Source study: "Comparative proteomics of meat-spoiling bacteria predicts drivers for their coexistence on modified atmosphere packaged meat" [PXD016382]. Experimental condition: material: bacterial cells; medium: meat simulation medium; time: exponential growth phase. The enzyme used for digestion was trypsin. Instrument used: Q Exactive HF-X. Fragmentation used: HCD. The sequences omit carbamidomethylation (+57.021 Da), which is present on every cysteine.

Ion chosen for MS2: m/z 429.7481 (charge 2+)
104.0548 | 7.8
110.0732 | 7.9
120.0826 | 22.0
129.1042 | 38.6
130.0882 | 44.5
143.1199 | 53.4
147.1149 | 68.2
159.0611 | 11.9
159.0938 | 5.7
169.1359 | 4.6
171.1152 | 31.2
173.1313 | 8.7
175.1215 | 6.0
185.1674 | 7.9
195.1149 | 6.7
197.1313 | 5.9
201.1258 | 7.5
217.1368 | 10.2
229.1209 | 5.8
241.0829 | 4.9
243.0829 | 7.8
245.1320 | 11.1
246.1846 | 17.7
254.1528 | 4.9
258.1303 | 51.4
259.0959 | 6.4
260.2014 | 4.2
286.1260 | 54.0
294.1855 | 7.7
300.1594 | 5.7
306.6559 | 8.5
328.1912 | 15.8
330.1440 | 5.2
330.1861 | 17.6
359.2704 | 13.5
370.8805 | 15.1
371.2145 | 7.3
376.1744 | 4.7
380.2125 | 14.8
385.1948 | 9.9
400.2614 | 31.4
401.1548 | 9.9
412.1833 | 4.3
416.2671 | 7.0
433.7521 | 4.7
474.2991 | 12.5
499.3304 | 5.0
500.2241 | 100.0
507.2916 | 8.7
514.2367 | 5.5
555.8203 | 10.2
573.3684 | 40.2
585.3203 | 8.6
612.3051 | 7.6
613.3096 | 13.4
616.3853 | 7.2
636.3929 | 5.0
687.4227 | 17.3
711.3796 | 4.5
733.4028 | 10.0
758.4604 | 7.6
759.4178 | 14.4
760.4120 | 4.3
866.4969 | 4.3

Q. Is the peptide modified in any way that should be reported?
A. Yes. Present: an acetaldehyde adduct on the N-terminus.

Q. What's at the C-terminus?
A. Residue: lysine (K).

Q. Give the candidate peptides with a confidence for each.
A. {"(+26)-VCVDLVK": "90%"}

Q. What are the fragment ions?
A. 129.1042 y1-H2O, 130.0882 y1-NH3, 147.1149 y1, 201.1258 int(DL-CO), 229.1209 int(DL), 246.1846 y2, 258.1303 a2, 286.1260 b2, 328.1912 int(VDL), 359.2704 y3, 385.1948 b3, 474.2991 y4, 500.2241 b4, 573.3684 y5, 613.3096 b5, 733.4028 y6

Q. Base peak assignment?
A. The ion observed at m/z 500.2241 is b4. It represents the first 4 residues (VCVD), charge 1+.

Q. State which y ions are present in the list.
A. y1, y2, y3, y4, y5 and y6.

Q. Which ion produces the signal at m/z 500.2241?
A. m/z 500.2241 is b4: the first 4 residues (VCVD), charge 1+.